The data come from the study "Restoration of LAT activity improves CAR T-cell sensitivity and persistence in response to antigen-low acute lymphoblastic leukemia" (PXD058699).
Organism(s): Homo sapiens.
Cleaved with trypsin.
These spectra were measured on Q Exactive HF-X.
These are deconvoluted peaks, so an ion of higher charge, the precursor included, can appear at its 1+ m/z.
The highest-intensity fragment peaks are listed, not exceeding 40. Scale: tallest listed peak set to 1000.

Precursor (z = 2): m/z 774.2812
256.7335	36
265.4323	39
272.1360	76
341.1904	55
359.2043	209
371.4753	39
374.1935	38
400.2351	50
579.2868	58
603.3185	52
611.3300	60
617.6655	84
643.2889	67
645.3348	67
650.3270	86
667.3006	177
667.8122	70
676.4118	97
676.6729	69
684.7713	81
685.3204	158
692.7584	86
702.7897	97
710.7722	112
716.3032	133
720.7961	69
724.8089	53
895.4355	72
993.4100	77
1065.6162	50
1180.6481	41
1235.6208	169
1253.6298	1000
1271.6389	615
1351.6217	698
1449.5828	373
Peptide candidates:
- RDKS(ph)HS(ph)HT(ph)PSR, probability 0.35
Measured neutral mass: 1546.548 Da
Identified fragments:
359.20,y3+
272.14,b2+
400.24,b3+
341.19,y3-H2O+